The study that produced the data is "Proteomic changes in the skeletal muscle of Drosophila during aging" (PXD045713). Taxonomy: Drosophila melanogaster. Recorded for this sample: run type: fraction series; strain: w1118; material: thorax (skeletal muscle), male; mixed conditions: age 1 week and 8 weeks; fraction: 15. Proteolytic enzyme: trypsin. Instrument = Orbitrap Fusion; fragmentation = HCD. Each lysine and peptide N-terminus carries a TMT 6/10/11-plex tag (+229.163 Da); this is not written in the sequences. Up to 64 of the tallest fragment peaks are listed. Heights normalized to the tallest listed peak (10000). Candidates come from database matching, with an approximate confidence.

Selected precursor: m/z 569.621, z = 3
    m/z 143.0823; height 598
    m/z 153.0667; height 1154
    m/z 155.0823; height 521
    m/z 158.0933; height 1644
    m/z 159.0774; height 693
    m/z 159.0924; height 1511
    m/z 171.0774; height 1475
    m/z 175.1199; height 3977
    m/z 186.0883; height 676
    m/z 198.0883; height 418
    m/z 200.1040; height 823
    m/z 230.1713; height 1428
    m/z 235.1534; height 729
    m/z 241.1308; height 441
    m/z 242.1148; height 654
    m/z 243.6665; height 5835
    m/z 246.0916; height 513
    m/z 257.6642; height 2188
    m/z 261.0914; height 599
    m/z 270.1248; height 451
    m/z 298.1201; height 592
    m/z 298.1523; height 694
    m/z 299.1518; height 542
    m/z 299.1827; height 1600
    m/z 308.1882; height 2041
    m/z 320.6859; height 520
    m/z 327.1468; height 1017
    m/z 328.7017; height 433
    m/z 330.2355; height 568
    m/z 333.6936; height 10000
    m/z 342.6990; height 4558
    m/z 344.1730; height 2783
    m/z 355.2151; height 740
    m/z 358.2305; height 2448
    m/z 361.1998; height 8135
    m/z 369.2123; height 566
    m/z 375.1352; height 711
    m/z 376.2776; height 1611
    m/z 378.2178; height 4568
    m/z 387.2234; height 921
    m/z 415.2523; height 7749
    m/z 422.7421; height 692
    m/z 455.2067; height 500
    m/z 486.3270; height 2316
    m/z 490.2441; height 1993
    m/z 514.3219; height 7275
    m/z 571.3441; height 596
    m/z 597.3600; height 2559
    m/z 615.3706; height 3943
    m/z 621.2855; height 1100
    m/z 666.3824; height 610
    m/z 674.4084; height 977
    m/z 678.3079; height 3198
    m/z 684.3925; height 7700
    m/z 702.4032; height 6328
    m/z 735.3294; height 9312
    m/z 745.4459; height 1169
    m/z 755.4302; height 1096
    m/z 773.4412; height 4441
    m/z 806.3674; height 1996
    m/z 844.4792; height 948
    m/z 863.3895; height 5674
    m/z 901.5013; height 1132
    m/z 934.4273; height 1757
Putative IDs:
1) QGVTSAAGAGGMEWR: 99%
Modified residues: only the fixed ones
Chemical formula: C69[13C]4H116N21[15N]O23S
Calculated mass: 1705.8409 Da
Matched intensity: 68%
Cleavages seen: 14 of 14
Source protein: Protein ROP (Rop, Q07327)
Protein positions: 26-40
Peak labels: {"int(AA)": 143.0823, "y1-NH3": 158.0933, "int(SA)": 159.0774, "W immonium": 159.0924, "y1": 175.1199, "int(GAG)": 186.0883, "int(AAG)": 200.1040, "whole tag": 230.1713, "int(GGM)": 246.0916, "int(ME)": 261.0914, "a1": 330.2355, "y2-NH3": 344.1730, "b1": 358.2305, "y2": 361.1998, "int(GGME)": 375.1352, "b2": 415.2523, "a3": 486.3270, "y3": 490.2441, "b3": 514.3219, "b4-H2O": 597.3600, "b4": 615.3706, "y4": 621.2855, "a5": 674.4084, "y5": 678.3079, "b5-H2O": 684.3925, "b5": 702.4032, "y6": 735.3294, "a6": 745.4459, "b6-H2O": 755.4302, "b6": 773.4412, "y7": 806.3674, "b7": 844.4792, "y8": 863.3895, "b8": 901.5013, "y9": 934.4273}